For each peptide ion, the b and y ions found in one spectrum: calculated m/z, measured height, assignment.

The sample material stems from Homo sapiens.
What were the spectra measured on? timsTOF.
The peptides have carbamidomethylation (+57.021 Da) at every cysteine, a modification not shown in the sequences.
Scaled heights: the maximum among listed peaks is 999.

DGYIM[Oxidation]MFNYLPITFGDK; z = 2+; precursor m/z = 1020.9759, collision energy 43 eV
336.119 999 b3
449.203 439 b4
567.277 277 y5
596.238 650 b5
727.279 265 b6
777.414 403 y7
874.347 632 b7
890.498 337 y8
988.390 415 b8
1053.562 337 y9
1151.454 217 b9
1167.604 223 y10
1314.673 427 y11
1445.713 373 y12

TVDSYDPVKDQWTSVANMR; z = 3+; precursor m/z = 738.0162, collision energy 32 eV
491.239 448 y4
560.761 769 b10++
590.308 390 y5
668.327 482 y11++
677.340 672 y6
681.273 609 b6
766.388 390 y13++
768.354 482 b13++
778.388 999 y7
823.901 586 y14++
905.433 494 y15++
948.949 632 y16++
964.467 218 y8
1006.463 190 y17++
1092.526 316 y9
1207.552 356 y10
1248.574 304 b11
1434.654 609 b12

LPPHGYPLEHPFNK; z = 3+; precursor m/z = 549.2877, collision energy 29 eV
308.197 440 b3
381.700 531 b7++
505.277 297 y4
572.793 457 y9++
601.304 999 y10++
642.336 297 y5
669.833 365 y11++
718.359 679 y12++
750.375 337 b13++
762.393 594 b7
771.378 291 y6
981.515 154 y8
1004.520 285 b9
1201.600 234 y10

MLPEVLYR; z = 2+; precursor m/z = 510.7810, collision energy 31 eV
245.132 180 b2
338.182 291 y2
342.185 247 b3
451.266 273 y3
471.227 226 b4
550.335 755 y4
679.377 372 y5
776.430 999 y6
889.514 180 y7

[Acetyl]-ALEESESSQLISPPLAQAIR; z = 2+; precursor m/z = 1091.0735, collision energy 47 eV
356.182 404 b3
487.299 831 y4
572.256 717 b5
701.299 259 b6
865.525 602 y8
875.363 458 b8
952.557 846 y9
1003.421 503 b9
1065.641 336 y10
1116.505 999 b10
1178.726 640 y11
1229.590 412 b11
1393.816 541 y13

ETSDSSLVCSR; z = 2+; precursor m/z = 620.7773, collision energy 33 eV
422.182 999 y3
520.189 281 b5
521.250 785 y4
634.334 300 y5
720.305 380 b7
721.366 319 y6
808.398 538 y7
923.425 228 y8
1010.457 771 y9
1111.505 276 y10

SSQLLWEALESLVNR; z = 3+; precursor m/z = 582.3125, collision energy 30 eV
388.230 520 y3
501.314 999 y4
529.298 895 b5
588.346 801 y5
715.377 552 b6
717.389 520 y6
830.473 593 y7
844.420 343 b7
901.510 406 y8
1030.553 531 y9

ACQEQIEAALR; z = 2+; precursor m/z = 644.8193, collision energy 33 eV
232.075 288 b2
359.240 228 y3
360.134 302 b3
430.277 436 y4
489.176 238 b4
559.320 999 y5
617.235 184 b5
672.404 580 y6
730.319 322 b6
800.462 409 y7
859.361 127 b7
929.505 738 y8
930.399 104 b8
1001.436 265 b9
1057.564 131 y9
1114.520 238 b10

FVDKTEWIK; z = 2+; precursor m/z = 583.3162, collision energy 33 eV
247.144 450 b2
260.197 490 y2
362.171 207 b3
446.276 189 y3
575.319 734 y4
591.314 378 b5
676.366 999 y5
720.356 166 b6
804.461 801 y6
906.436 292 b7
919.488 364 y7
1018.557 387 y8
1019.520 441 b8

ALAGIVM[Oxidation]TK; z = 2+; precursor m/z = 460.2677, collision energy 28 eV
248.160 452 y2
313.187 452 b4
494.264 404 y4
607.348 178 y5
664.370 252 y6
672.375 217 b7
735.407 999 y7
848.491 200 y8

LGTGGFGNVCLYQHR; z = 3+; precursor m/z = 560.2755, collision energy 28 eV
272.160 447 b3
312.178 461 y2
386.203 314 b5
440.236 371 y3
573.777 181 y9++
603.300 347 y4
647.311 181 y10++
675.822 366 y11++
704.333 999 y12++
704.336 319 b8
716.384 257 y5
754.857 338 y13++
783.368 495 y14++
803.405 214 b9
876.414 428 y6
963.435 357 b10
975.483 309 y7
1089.526 328 y8
1146.547 314 y9

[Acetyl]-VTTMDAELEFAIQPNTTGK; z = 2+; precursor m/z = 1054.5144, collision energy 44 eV
204.134 291 y2
243.134 177 b2
305.182 347 y3
344.182 457 b3
406.230 354 y4
475.222 203 b4
590.249 299 b5
617.325 999 y6
661.286 347 b6
745.384 391 y7
790.329 217 b7
858.468 284 y8
903.413 232 b8
929.505 376 y9
1032.455 476 b9
1076.573 265 y10
1179.524 147 b10
1205.616 269 y11
1250.561 184 b11
1318.700 376 y12
1363.645 299 b12
1447.743 114 y13
1491.704 181 b13
1518.780 184 y14
1588.756 155 b14
1633.807 243 y15

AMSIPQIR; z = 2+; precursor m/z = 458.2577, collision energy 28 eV
203.085 133 b2
288.203 271 y2
290.117 294 b3
403.201 193 b4
416.262 214 y3
513.314 840 y4
626.398 332 y5
628.312 208 b6
713.430 999 y6
741.396 243 b7
844.471 130 y7